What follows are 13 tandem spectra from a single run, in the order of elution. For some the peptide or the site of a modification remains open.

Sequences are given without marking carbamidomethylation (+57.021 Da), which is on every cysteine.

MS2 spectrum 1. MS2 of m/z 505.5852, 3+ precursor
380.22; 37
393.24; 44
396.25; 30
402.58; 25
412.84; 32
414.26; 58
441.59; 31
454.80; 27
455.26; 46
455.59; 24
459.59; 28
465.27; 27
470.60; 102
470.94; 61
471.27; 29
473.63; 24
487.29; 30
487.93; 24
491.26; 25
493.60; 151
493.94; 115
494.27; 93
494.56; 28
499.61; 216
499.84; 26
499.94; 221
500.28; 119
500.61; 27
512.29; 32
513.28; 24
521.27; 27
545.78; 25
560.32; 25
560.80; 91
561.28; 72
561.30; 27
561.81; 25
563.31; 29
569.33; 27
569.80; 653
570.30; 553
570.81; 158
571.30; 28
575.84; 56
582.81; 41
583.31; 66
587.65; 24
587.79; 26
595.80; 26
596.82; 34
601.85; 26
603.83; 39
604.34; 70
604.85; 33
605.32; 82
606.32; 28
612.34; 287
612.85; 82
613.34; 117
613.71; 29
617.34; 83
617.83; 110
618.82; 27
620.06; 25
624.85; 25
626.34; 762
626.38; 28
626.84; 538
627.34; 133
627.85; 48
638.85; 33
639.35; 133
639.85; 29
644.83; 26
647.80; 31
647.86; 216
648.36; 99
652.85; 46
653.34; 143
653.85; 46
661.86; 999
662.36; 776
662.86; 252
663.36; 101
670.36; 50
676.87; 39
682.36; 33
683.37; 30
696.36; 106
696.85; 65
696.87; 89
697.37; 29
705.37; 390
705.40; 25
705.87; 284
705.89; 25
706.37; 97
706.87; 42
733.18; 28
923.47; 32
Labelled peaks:
y5: 491.26
b4: 414.26
b8: 923.47
b10++: 569.80
b11++: 626.34
b12++: 661.86
b13++: 705.37
b10-H2O++: 560.80
b11-H2O++: 617.34
b13-H2O++: 696.36
precursor-H2O+++: 499.94
Best hit: DGKIKHEDTNLASS
How sure: leaning, 75%
Alternatives: DGKLKHEDTNLASS [doubtful, 20%]
The sequence fits with Ile and with Leu.

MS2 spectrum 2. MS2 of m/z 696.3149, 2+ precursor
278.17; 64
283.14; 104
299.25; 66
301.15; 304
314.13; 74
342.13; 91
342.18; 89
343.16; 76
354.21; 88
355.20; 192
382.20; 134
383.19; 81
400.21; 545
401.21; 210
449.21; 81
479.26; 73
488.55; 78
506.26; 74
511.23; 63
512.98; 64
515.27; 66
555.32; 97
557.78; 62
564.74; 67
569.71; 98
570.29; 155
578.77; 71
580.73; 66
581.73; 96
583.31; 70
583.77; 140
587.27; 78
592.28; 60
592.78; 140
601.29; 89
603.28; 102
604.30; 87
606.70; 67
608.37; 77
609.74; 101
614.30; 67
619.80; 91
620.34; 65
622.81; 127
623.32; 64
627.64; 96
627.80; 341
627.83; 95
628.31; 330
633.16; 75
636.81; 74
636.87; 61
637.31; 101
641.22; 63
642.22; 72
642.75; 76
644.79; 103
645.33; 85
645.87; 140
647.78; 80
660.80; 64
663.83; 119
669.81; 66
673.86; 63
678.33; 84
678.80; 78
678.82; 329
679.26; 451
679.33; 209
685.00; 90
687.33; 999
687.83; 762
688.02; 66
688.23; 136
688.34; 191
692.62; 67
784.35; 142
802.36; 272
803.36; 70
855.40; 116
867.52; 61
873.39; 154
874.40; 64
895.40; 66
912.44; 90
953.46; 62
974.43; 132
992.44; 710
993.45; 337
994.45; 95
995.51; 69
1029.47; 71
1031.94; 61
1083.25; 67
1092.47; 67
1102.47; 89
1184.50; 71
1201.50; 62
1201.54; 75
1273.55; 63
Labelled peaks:
y3: 278.17
y10: 992.44
b3: 301.15
b4: 400.21
b8: 855.40
b9: 912.44
b12: 1201.54
y10-H2O: 974.43
b3-H2O: 283.14
b4-H2O: 382.20
b5-H2O: 479.26
b6-NH3: 608.37
b12-NH3: 1184.50
precursor-H2O++: 687.33
b4 isotope: 401.21
y10 isotope: 993.45
Best hit: QDGVPKTEGDSSAT
How sure: confident, 99%
Share of listed intensity explained: 30%
Cleavages seen: 6 of 13
Organism: Homo sapiens

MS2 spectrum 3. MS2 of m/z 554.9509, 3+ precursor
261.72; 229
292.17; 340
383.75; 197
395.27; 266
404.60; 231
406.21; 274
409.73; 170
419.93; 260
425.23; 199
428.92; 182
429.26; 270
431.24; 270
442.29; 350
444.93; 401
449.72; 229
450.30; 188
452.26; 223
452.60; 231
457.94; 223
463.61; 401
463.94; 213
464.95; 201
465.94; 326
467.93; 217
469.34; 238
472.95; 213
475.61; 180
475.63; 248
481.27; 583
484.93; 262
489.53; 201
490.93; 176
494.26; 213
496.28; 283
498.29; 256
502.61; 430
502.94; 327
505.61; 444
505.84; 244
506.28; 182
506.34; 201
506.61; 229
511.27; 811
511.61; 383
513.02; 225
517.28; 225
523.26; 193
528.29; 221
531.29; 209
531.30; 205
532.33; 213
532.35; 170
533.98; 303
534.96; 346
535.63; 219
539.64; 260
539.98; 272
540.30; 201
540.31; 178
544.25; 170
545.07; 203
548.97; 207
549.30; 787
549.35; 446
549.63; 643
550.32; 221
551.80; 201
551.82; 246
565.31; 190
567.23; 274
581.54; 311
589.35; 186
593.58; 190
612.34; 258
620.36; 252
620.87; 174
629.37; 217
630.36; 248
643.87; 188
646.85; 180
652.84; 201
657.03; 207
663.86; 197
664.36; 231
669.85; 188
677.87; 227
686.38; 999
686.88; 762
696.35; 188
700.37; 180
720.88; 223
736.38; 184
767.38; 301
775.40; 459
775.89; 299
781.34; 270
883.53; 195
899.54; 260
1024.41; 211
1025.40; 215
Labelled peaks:
y2: 292.17
y3: 406.21
y6: 781.34
y8: 1024.41
y8++: 513.02
y13+++: 502.94
b4: 469.34
b5: 540.31
b9++: 505.84
b11++: 629.37
b12++: 686.38
b13+++: 511.27
Best hit: RIAKAVNEKSCNCL
How sure: confident, 99%
Share of listed intensity explained: 16%
Cleavages seen: 9 of 13
Organism: Homo sapiens

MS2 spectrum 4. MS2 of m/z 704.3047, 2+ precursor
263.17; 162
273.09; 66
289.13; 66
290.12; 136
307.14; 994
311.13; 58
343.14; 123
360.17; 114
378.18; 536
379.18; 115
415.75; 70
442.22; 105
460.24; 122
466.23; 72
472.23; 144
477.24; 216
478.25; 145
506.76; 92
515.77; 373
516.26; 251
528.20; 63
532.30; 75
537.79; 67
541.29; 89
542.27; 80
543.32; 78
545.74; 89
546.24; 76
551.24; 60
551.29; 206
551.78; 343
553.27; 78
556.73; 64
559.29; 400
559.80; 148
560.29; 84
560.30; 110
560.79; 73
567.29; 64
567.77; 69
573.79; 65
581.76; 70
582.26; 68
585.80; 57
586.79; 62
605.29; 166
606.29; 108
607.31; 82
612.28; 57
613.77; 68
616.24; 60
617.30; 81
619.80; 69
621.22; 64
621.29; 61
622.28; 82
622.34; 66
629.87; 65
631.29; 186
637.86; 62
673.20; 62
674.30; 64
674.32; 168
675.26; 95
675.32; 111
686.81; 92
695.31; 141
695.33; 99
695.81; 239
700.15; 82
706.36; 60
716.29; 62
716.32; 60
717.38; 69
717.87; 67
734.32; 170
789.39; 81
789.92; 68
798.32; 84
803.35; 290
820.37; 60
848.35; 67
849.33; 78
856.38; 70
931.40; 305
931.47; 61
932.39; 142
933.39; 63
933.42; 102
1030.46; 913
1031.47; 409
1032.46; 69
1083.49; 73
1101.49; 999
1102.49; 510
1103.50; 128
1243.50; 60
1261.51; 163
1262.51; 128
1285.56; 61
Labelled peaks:
y2: 307.14
y3: 378.18
y4: 477.24
y5: 605.29
y6: 734.32
y7: 849.33
b4: 460.24
b5: 559.29
b6: 674.32
b7: 803.35
b8: 931.40
b9: 1030.46
b9++: 515.77
b10: 1101.49
b10++: 551.29
b11: 1261.51
y2-H2O: 289.13
y2-NH3: 290.12
y3-H2O: 360.17
y6-H2O: 716.29
y6-NH3: 717.38
b4-H2O: 442.22
b5-H2O: 541.29
b10-H2O: 1083.49
b11-H2O: 1243.50
precursor-H2O++: 695.31
y3 isotope: 379.18
b6 isotope: 675.26
b9 isotope: 1031.47
b10 isotope: 1102.49
Best hit: KSDEVDEQVACQ
How sure: confident, 99%
Share of listed intensity explained: 56%
Cleavages seen: 8 of 11
Organism: Homo sapiens

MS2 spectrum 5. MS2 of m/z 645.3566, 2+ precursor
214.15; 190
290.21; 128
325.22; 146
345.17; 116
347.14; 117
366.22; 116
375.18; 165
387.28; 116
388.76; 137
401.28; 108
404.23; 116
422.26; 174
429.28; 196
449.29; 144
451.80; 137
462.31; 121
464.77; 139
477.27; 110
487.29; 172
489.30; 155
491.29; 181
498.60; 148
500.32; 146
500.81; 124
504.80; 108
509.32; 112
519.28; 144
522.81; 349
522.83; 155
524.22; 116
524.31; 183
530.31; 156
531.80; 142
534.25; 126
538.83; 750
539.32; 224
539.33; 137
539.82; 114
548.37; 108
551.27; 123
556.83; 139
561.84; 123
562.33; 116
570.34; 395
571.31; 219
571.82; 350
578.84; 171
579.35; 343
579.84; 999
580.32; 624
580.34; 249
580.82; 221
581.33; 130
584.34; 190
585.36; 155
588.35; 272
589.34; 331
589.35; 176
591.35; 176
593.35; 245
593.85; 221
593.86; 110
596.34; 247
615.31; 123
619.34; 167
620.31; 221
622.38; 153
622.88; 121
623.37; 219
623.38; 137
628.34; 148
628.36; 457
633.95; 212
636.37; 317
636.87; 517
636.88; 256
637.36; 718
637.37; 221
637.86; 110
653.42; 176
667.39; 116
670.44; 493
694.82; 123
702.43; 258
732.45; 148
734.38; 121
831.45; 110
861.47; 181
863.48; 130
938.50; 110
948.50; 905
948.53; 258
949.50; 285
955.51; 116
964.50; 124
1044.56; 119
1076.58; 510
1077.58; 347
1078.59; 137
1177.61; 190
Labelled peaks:
y3: 375.18
y6: 620.31
y8: 861.47
y9: 948.50
y10: 1076.58
y10++: 538.83
b2: 214.15
b4: 429.28
b6: 670.44
b10: 1044.56
b10++: 522.81
b3-NH3: 325.22
b5-H2O: 539.32
b6-NH3: 653.42
a4: 401.28
precursor-H2O++: 636.37
y10 isotope: 1077.58
Best hit: NVKSKIGSTENL
How sure: confident, 99%
Share of listed intensity explained: 25%
Cleavages seen: 6 of 11
Organism: Homo sapiens

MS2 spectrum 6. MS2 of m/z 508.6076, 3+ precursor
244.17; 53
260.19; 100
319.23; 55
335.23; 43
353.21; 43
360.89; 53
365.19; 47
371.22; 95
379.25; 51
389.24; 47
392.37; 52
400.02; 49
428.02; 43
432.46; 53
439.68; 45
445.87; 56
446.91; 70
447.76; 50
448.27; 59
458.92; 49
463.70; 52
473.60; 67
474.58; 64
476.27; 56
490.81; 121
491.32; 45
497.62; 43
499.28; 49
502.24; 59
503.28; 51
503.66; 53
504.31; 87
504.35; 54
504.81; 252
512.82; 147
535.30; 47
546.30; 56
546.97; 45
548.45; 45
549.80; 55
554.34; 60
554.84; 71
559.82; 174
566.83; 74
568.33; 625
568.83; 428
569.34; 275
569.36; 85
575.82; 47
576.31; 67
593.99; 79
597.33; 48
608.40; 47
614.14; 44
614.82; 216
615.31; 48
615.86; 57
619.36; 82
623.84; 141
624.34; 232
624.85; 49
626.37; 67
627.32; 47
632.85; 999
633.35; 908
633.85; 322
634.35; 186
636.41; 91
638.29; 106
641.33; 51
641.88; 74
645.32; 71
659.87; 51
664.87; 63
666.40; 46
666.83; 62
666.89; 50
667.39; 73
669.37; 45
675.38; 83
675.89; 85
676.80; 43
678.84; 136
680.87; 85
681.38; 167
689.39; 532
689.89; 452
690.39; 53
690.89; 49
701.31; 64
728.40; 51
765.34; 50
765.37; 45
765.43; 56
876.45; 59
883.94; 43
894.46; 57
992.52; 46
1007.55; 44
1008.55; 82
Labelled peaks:
y2: 260.19
y3: 389.24
b5: 636.41
b6: 765.43
b7: 894.46
b8: 1007.55
b8++: 504.31
b9++: 568.33
b10++: 632.85
b11++: 689.39
b5-NH3: 619.36
b10-H2O++: 623.84
Best hit: KKLHEEEIQELQ
How sure: confident, 99%
Share of listed intensity explained: 26%
Cleavages seen: 7 of 11
Organism: Homo sapiens

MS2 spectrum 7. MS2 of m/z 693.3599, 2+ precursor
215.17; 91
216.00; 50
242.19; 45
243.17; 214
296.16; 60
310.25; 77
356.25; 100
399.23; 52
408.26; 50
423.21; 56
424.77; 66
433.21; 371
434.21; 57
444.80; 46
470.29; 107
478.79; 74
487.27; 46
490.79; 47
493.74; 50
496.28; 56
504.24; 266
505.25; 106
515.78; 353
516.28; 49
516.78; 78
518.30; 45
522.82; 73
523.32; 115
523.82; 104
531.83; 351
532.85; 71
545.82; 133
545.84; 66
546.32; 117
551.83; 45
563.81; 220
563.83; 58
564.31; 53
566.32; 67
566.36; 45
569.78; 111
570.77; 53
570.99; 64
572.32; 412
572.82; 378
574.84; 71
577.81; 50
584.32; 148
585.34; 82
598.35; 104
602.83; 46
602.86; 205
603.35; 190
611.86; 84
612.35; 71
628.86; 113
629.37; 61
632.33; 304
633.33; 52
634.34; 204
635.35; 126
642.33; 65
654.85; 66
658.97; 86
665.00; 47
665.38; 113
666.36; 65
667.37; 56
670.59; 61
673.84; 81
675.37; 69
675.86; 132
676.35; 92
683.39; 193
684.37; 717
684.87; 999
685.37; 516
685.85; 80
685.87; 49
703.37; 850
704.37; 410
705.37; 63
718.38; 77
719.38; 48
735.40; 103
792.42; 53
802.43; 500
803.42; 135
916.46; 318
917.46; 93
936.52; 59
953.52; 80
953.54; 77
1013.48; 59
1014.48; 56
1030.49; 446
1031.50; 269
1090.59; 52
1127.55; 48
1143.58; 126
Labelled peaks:
y3: 296.16
y4: 433.21
y5: 504.24
y6: 632.33
y7: 703.37
y8: 802.43
y9: 916.46
y10: 1030.49
y10++: 515.78
y11: 1143.58
y11++: 572.32
y12++: 628.86
b2: 243.17
b3: 356.25
b4: 470.29
b5: 584.32
b6: 683.39
b9: 953.52
b10: 1090.59
b10++: 545.82
b12++: 602.86
y10-NH3: 1013.48
b5-H2O: 566.32
b6-H2O: 665.38
b9-NH3: 936.52
a2: 215.17
precursor-H2O++: 684.37
y4 isotope: 434.21
y5 isotope: 505.25
y6 isotope: 633.33
y7 isotope: 704.37
y8 isotope: 803.42
y9 isotope: 917.46
y10 isotope: 1031.50
Best hit: ELINNVAKAHGGY
How sure: confident, 99%
Share of listed intensity explained: 52%
Cleavages seen: 11 of 12
Organism: Homo sapiens

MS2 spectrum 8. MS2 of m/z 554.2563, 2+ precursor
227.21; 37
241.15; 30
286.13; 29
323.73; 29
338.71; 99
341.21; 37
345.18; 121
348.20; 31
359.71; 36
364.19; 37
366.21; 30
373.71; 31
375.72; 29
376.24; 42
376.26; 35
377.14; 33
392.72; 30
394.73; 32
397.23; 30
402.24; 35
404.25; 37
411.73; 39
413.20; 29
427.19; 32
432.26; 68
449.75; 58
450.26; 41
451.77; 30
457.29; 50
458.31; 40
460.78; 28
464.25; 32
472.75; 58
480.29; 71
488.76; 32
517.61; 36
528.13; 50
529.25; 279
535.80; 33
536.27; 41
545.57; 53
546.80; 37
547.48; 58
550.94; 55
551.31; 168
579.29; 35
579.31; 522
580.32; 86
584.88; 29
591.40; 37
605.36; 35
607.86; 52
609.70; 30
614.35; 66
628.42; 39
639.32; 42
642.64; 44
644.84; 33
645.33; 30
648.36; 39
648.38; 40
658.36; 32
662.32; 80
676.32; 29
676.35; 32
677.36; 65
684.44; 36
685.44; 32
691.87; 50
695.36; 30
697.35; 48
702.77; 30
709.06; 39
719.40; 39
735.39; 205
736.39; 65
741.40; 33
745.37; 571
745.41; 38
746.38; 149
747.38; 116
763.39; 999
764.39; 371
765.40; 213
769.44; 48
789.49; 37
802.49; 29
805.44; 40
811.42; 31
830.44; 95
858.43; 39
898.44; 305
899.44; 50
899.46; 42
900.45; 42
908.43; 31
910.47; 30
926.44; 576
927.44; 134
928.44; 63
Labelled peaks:
y2: 345.18
y3: 432.26
y4: 579.31
b5: 529.25
b6: 676.35
b6++: 338.71
b7: 763.39
b8: 926.44
b2-NH3: 241.15
b6-H2O: 658.36
b7-H2O: 745.37
b8-H2O: 908.43
a7: 735.39
a8: 898.44
y4 isotope: 580.32
b7 isotope: 764.39
b8 isotope: 927.44
Best hit: RTEAAFSYY
How sure: fairly confident, 90%
Share of listed intensity explained: 54%
Cleavages seen: 4 of 8

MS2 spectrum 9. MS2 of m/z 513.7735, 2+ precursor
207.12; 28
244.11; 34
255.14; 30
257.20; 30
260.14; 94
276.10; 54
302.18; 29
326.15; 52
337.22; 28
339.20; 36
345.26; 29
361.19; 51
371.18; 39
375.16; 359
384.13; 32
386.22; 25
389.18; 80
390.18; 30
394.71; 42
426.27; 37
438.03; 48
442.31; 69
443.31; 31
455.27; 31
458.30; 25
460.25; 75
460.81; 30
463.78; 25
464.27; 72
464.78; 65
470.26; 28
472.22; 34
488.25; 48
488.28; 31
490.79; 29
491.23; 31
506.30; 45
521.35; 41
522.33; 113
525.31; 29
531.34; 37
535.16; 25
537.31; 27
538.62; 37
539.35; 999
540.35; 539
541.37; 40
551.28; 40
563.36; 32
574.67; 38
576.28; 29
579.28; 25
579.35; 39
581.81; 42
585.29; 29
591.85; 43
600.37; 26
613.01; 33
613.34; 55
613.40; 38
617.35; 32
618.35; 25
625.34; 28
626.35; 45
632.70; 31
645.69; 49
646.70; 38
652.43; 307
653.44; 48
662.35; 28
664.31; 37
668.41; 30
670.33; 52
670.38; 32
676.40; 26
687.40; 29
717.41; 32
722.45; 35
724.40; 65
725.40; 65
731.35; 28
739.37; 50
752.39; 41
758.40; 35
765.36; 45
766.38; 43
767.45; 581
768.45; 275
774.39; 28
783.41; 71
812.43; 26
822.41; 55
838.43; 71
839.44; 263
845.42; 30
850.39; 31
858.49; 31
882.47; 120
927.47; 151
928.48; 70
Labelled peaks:
y3: 345.26
y4: 442.31
y5: 539.35
y6: 652.43
y7: 767.45
y8: 927.47
b2: 260.14
b3: 375.16
b4: 488.25
b5: 585.29
b7: 838.43
y5-NH3: 522.33
b4-H2O: 470.26
b6-H2O: 664.31
y6 isotope: 653.44
y7 isotope: 768.45
y8 isotope: 928.48
Best hit: VCDIPPRGL
How sure: confident, 99%
Share of listed intensity explained: 45%
Cleavages seen: 7 of 8

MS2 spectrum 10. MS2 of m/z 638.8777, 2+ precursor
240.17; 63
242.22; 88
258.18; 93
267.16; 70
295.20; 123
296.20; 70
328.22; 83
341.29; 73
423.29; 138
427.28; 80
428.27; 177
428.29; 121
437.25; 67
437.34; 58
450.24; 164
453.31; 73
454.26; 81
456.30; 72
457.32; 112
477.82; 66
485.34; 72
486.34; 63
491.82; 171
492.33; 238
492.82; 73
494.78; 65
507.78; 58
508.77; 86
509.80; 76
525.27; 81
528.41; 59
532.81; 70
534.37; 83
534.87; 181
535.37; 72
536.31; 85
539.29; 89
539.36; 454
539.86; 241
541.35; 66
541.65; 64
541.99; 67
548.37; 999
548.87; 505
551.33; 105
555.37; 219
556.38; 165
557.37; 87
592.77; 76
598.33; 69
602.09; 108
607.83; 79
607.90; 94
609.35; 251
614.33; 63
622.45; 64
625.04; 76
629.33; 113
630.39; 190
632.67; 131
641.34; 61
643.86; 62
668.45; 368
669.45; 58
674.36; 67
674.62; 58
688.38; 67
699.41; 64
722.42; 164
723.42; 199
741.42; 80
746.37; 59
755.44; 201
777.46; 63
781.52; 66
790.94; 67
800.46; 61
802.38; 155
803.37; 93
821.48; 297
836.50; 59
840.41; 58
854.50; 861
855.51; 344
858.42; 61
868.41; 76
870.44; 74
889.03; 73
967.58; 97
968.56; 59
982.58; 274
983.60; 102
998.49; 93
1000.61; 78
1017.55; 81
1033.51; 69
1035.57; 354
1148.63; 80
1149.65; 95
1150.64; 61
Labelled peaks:
y2: 295.20
y3: 423.29
y5: 609.35
y6: 722.42
y7: 821.48
y9: 1035.57
y10: 1148.63
b2: 242.22
b3: 341.29
b4: 456.30
b5: 555.37
b6: 668.45
b8: 854.50
b9: 982.58
b9++: 491.82
b10++: 548.37
y9-H2O: 1017.55
b8-H2O: 836.50
a4: 428.27
b6 isotope: 669.45
b8 isotope: 855.51
b9 isotope: 983.60
Best hit: KIVDVIGEKIY
How sure: confident, 99%
Share of listed intensity explained: 41%
Cleavages seen: 9 of 10
Organism: Homo sapiens

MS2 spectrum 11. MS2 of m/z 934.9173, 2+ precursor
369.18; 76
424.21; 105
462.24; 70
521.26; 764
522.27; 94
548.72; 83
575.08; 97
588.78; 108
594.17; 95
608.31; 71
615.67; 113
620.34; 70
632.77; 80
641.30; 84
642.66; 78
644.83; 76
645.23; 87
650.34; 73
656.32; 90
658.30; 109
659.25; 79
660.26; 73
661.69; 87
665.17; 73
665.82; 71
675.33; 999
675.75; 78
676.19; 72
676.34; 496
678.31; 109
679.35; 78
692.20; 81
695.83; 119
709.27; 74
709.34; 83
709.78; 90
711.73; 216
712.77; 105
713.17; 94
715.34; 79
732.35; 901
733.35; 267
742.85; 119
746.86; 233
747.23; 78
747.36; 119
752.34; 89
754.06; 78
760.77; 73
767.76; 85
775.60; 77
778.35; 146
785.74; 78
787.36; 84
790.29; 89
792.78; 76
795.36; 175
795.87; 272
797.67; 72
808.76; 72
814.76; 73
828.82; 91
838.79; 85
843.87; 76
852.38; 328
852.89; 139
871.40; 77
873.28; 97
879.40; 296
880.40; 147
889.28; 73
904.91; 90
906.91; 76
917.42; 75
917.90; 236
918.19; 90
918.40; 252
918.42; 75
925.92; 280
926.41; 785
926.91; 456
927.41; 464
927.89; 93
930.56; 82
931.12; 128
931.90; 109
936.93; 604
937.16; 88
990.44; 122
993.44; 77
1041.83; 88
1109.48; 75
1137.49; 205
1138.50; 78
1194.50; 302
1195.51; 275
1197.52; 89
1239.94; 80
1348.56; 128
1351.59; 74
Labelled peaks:
y4: 424.21
y5: 521.26
y7: 675.33
y8: 732.35
y9: 879.40
y10: 993.44
y16++: 746.86
b11: 990.44
b12: 1137.49
b13: 1194.50
b15: 1348.56
b19++: 852.38
y7-NH3: 658.30
y8-NH3: 715.34
a6: 620.34
a12: 1109.48
precursor-H2O++: 926.41
y5 isotope: 522.27
y8 isotope: 733.35
y9 isotope: 880.40
b12 isotope: 1138.50
b13 isotope: 1195.51
Best hit: GFGDSR(+28.03)GGGGNFGPGPGSNF
How sure: tentative, 60%

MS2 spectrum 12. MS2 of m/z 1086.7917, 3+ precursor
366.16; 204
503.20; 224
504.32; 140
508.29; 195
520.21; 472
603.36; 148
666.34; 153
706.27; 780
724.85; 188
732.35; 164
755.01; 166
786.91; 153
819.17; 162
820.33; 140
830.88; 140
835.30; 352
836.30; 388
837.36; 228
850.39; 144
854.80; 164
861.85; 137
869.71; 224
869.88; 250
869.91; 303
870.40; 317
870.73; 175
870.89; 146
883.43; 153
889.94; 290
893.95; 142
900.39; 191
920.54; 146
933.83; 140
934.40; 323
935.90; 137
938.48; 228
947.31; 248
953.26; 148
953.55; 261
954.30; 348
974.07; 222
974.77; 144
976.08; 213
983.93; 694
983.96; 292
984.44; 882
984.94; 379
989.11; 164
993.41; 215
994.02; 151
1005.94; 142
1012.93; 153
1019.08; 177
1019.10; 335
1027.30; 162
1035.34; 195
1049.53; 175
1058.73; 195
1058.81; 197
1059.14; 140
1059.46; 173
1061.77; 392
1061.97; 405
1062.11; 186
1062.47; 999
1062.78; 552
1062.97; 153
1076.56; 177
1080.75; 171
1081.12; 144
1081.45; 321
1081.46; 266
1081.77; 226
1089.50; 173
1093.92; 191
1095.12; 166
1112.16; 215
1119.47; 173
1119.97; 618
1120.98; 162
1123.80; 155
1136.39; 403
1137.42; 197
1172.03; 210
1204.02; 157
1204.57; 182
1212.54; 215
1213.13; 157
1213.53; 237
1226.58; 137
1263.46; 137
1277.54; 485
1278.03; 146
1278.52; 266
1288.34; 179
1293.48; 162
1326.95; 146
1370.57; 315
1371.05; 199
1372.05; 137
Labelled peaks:
y5: 520.21
y7: 706.27
y8: 835.30
y9: 934.40
y11: 1136.39
b12++: 666.34
b15++: 869.91
b17++: 984.44
b19++: 1062.47
b20++: 1119.97
b22++: 1212.54
b23++: 1277.54
b25++: 1370.57
b28+++: 1019.10
precursor-H2O+++: 1081.12
y11 isotope: 1137.42
Best hit: SEAREDMAALEKDYEEVGVDSVEGEGEEEG
How sure: fairly confident, 90%
Share of listed intensity explained: 29%
Cleavages seen: 10 of 29

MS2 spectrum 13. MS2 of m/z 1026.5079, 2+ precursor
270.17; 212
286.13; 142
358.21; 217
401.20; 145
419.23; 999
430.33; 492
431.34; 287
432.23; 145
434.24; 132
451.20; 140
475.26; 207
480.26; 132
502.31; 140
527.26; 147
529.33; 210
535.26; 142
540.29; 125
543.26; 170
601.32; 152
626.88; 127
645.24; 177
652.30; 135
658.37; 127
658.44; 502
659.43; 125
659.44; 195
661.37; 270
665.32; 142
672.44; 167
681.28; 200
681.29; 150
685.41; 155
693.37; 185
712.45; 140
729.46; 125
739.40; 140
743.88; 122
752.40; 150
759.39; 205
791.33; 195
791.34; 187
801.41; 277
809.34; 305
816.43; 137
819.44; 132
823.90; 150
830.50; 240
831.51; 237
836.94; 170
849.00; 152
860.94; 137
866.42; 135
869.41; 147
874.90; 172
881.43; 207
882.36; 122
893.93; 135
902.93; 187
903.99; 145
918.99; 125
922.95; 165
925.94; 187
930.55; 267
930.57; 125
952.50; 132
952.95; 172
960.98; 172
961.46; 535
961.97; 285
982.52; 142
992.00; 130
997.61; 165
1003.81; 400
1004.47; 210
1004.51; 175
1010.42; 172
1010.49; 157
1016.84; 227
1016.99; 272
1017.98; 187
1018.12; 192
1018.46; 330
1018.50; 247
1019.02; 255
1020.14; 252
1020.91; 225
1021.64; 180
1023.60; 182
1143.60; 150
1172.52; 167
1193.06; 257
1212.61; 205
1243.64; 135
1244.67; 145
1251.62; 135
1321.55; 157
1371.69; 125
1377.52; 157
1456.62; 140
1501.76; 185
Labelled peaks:
y4: 430.33
y5: 529.33
y6: 658.44
y7: 729.46
y8: 830.50
y11: 1172.52
y12: 1243.64
y13: 1371.69
y15++: 801.41
b4: 451.20
b6: 681.28
b7: 809.34
b18++: 961.46
y7-NH3: 712.45
b3-H2O: 286.13
b7-H2O: 791.33
precursor-NH3++: 1018.46
y6 isotope: 659.43
Best hit: TDSFTEQADQVTAEVGKLL
How sure: confident, 99%
Share of listed intensity explained: 22%
Cleavages seen: 10 of 18
Organism: Homo sapiens

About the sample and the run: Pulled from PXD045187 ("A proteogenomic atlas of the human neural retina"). Material from Homo sapiens was analysed. Recorded for this sample: material: neural retina; clinical group: healthy (no visual impairment). Enzyme used for proteolysis: chymotrypsin. Instrument: timsTOF Pro 2. Fragment m/z values are accurate only to about 0.5.